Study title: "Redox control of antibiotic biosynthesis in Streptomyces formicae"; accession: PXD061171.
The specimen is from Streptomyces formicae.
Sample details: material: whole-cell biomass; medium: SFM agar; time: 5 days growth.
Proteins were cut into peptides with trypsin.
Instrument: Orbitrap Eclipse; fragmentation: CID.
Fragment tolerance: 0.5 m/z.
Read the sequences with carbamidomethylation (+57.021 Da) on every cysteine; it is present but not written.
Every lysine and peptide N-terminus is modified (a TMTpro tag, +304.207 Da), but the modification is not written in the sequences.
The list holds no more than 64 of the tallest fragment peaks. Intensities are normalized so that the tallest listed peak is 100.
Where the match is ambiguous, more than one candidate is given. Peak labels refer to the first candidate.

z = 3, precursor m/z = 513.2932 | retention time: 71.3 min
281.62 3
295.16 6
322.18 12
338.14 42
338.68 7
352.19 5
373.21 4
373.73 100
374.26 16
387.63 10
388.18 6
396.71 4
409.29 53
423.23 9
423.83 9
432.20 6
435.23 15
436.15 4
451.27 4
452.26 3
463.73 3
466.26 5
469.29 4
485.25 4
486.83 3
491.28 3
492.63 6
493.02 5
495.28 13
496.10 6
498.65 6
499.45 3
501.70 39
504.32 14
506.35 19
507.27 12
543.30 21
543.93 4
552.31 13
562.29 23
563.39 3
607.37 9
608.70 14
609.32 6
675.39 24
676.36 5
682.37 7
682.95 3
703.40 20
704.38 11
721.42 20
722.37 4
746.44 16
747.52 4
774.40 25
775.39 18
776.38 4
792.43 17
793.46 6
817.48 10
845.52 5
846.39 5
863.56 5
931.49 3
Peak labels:
ion	m/z
y2 +FR	322.18
y3 +L	435.23
y4 +A	506.35
y5 +T	607.37
y6 +N	721.42
y7 +A	792.43
y7(2+)	396.71
y8 +A	863.56
y8(2+)	432.20
b2 +EQ	562.29
b3 +L	675.39
b3(2+)	338.14
b4 +A	746.44
b4(2+)	373.73
b5 +A	817.48
b5(2+)	409.29
b6 +N	931.49
b6(2+)	466.26
b8(2+) +TA	552.31
b9(2+) +L	608.70
b10(2+) +F	682.37
y6-18	703.40
y7-18	774.40
y8-18(2+)	423.23
b8-18(2+)	543.30
y3 iso1	436.15
b2 iso1	563.39
b3 iso1	676.36
y6-18 iso1	704.38
y6 iso1	722.37
b4 iso1	747.52
y7 iso1	793.46
Suggested sequence: EQLAANTALFR [very strong, 99%]
Theoretical neutral mass: 1536.8585 Da; Precursor mass error: -0.5 ppm; Intensity explained: 69%; Bond coverage: 9 of 10; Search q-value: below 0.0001; Organism: Streptomyces formicae; Neutral mass: 1536.858 Da